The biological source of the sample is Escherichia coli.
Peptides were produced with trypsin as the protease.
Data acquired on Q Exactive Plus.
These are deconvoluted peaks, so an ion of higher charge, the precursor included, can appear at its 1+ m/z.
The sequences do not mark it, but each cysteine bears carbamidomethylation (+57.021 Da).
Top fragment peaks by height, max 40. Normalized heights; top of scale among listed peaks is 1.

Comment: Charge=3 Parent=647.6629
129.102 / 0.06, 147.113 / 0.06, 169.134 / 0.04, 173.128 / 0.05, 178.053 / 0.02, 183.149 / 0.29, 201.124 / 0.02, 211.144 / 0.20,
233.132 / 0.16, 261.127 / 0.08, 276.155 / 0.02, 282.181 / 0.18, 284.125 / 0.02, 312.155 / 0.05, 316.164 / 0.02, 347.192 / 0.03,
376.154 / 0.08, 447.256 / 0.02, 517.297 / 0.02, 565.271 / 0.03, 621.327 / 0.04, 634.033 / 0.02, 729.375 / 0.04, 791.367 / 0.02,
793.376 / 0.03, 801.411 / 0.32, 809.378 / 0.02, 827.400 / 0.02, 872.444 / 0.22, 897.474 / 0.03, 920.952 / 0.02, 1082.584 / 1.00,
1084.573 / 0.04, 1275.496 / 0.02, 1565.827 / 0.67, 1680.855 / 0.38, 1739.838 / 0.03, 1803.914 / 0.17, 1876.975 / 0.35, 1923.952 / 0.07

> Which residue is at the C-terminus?
Lysine, symbol K.

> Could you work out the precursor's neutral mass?
1939.967 Da, obtained as 3 × (m/z − 1.00728).

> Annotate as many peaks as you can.
147.113: y1 +K, 276.155: y2 +E, 347.192: y3 +A, 517.297: y5 +AV, 729.375: y7 +PD, 621.327: y11^2+, 1565.827: y14 +PNL, 1680.855: y15 +D, 897.474: y16^2+ +L, 261.127: b2 +M[+15.9949]L, 376.154: b3 +D, 129.102: y1-H2O, 312.155: b3-CH4SO, 233.132: a2, 284.125: internal PDA

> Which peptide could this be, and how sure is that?
M[+15.9949]LDPNLLRNEPDAVAEK (confidence 0.99)